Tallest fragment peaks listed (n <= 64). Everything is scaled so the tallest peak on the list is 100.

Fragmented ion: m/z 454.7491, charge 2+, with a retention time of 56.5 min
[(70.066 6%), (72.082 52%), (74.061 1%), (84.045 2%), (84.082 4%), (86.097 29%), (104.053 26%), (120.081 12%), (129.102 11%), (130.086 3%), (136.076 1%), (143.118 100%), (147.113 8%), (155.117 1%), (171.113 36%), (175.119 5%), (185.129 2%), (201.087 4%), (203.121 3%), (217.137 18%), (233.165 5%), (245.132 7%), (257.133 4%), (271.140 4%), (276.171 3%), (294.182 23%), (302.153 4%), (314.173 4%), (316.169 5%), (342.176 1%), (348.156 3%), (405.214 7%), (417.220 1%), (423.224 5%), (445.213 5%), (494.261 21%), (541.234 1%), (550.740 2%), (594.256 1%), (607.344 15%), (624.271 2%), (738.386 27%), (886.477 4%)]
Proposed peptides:
1. AVMIAEFK (very high)
Precursor mass error: -0.1 ppm | Bonds covered: 6 of 7 | Source protein: DNA topoisomerase 4 subunit A (parC, A1B539) | Species: Paracoccus denitrificans | Measured neutral mass: 907.484 Da
Fragment ions: y1+ at 147.113, y2+ at 294.182, y3+ at 423.224, y4+ at 494.261, y5+ at 607.344, y6+ at 738.386, b2+ at 171.113, b3+ at 302.153, y1-H2O+ at 129.102, y1-NH3+ at 130.086, y2-H2O+ at 276.171, y3-H2O+ at 405.214, a2+ at 143.118, IA internal at 185.129, AE internal at 201.087, MI-CO internal at 217.137, MI internal at 245.132, IAE internal at 314.173, MIA internal at 316.169, AEF internal at 348.156, MIAE internal at 445.213, imm. V at 72.082, imm. E-H2O at 84.045, imm. K-NH3 at 84.082, imm. L/I at 86.097, imm. M at 104.053, imm. F at 120.081

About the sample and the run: Sample source (organism): Paracoccus denitrificans PD1222. Sample details: strain: PD1222; material: cells; time: mid-exponential phase; extract: SDS lysate, tryptic peptides (SP3). Enzymatic digestion was performed using trypsin. Instrument used: Q Exactive.